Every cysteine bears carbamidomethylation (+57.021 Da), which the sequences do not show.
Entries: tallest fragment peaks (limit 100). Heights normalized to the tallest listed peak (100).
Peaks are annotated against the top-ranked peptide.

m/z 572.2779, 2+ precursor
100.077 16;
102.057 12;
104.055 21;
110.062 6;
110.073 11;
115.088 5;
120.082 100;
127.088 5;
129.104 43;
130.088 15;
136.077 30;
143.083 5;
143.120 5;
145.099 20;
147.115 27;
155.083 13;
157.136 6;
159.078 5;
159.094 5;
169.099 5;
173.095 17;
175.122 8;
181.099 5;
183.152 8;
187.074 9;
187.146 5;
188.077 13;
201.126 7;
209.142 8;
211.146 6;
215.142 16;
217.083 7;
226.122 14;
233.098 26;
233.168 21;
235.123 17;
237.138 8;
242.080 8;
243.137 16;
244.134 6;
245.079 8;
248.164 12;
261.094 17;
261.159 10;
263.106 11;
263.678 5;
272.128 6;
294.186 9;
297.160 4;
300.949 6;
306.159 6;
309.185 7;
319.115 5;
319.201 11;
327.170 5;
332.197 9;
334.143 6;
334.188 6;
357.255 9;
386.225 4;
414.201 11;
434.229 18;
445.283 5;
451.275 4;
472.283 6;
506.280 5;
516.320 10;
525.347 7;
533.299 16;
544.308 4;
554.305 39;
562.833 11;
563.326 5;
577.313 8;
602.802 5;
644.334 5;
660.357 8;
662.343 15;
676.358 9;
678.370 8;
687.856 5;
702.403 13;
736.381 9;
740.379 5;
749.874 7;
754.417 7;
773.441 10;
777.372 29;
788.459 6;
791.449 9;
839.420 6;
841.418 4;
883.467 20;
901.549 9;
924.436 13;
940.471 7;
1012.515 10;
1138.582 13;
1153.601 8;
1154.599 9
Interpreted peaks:
E immonium	102.06
M immonium	104.06
F immonium	120.08
y1-H2O	129.10
y1-NH3	130.09
Y immonium	136.08
y1	147.12
a2	233.10
b2	261.09
y2	294.19
y4	554.31
y6	754.42
y7	883.47
y8	1012.52
Proposed peptide: MEESLPYFK
Assignment confidence: 0.90
Also possible: none close
Modified residues: none; Chemical formula: C53H78N10O16S; Monoisotopic mass: 1142.5318 Da; Explained intensity: 33%; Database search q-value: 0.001; From protein: Tetratricopeptide repeat protein (RAK27_06075, A0AAW9JUD1); Residues: 27-35; Protein's organism: Carnobacterium maltaromaticum; Observed mass: 1142.541 Da; Residues the ladder does not order: S4-L5, P6-Y7
Probable second peptide in the scan: ATAPHVTLFDEVDATK (3+), giving b2 173.10, b3 244.13, y2 248.16, y3 319.20, y4 434.23, y5 533.30, b6 577.31, y6 662.34, b7 678.37, y7 777.37, b8 791.45, y10 1138.58

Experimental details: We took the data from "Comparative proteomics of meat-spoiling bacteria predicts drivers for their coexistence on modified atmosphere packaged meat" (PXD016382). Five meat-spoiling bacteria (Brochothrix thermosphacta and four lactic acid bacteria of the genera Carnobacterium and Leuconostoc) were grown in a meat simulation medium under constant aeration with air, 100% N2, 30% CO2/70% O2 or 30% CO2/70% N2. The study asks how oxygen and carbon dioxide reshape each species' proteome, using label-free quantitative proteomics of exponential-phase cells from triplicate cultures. Sample details: material: bacterial cells; medium: meat simulation medium; time: exponential growth phase. The protease here was trypsin. The instrument was Q Exactive HF-X, and the fragmentation method was HCD.